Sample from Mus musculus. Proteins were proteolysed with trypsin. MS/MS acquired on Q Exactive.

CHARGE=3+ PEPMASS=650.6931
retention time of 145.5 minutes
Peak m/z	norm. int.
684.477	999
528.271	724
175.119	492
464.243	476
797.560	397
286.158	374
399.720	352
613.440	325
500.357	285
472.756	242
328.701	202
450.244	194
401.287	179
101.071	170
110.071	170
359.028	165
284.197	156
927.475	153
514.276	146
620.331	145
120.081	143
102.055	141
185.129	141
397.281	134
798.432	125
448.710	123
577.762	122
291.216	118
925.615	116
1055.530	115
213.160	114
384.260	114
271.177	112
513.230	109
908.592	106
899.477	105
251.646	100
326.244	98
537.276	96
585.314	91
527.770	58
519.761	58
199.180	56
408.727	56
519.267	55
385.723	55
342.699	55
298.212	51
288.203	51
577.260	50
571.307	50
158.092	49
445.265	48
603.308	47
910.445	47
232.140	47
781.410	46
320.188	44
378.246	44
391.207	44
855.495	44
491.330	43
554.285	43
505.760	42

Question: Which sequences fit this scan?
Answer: (+144.10)-GSRGS(+79.97)LNEQIALVLIR
Certainty: 98%

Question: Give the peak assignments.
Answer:
684.477  y6+
528.271  b9-H3PO4++
175.119  y1+
464.243  b8-H3PO4++
797.560  y7+
286.158  b5-H3PO4++
399.720  b7-H3PO4++
613.440  y5+
500.357  y4+
401.287  y3+
101.071  imm. Q
284.197  int ALV
927.475  b8-H3PO4+
620.331  b11-H3PO4++
102.055  imm. E
185.129  int IA
397.281  int IALV
798.432  b7-H3PO4+
448.710  b7++
925.615  y8+
1055.530  b9-H3PO4+
213.160  int LV
384.260  y3-NH3+
271.177  y2-NH3+
513.230  b8++
908.592  y8-NH3+
251.646  b4++
326.244  int LVL
342.699  b6-H3PO4++
298.212  int IAL
288.203  y2+
577.260  b9++
571.307  b5-H3PO4+
158.092  y1-NH3+
445.265  b3+

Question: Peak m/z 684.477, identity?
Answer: The identity of the m/z 684.477 peak is y6+: the last 6 residues (ALVLIR), charge 1+.

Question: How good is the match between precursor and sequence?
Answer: The deviation from the calculated m/z of 650.6933 is -0.3 ppm.